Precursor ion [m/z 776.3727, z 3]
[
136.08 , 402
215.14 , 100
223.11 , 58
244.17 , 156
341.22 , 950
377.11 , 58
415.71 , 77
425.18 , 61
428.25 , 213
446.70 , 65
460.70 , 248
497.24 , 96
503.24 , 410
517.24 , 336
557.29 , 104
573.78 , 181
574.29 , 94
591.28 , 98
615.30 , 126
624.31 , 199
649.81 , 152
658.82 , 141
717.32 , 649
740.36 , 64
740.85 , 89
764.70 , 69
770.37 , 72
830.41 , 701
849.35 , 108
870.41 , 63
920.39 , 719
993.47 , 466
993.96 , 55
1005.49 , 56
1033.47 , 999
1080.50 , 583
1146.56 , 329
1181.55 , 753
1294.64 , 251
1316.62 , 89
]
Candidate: YGDTHFQAIITSYLC[Carbamidomethyl]ESPPK
Reliability: high
Modifications: carbamidomethylation on C15; Precursor error: +1.0 ppm; Share of listed intensity explained: 89%; Backbone bonds with an ion: 12 of 19; Organism: Schizosaccharomyces pombe; Precursor neutral mass: 2326.096 Da
Annotated peaks: 244.17: y2, 341.22: y3, 428.25: y4, 557.29: y5, 717.32: y6, 830.41: y7, 415.71: y7^2, 993.47: y8, 497.24: y8^2, 1080.50: y9, 1181.55: y10, 591.28: y10^2, 1294.64: y11, 849.35: b7, 425.18: b7^2, 920.39: b8, 460.70: b8^2, 1033.47: b9, 517.24: b9^2, 1146.56: b10, 573.78: b10^2, 624.31: b11^2, 615.30: b11-18^2, 1316.62: b12-18, 658.82: b12-18^2, 740.36: b13-18^2, 770.37: p-18^3, 215.14: internal IT, 377.11: internal C[Carbamidomethyl]ES, 136.08: imm(Y)

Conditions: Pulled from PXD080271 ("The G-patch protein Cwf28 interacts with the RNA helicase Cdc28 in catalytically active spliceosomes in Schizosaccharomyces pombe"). The biological source of the sample is Schizosaccharomyces pombe. The study asks which proteins associate with the essential fission yeast G-patch protein Cwf28, to place it within the spliceosome. Native Cwf28-containing complexes were isolated by tandem affinity purification from a TAP-tagged strain and identified by LC-MS/MS. Two biological replicates were each measured in technical duplicate, with no control pulldown. Conditions of this sample: strain: h- cwf28-TAP::KanMX4; genotype: Cwf28 C-terminally TAP-tagged; material: tandem affinity purification eluate from cells; treatment: bait: Cwf28-TAP; medium: YE + 5S, 32 °C; extract: tandem affinity purification, tryptic digest. The digestion used trypsin. Which instrument and fragmentation? LTQ Orbitrap Elite and HCD.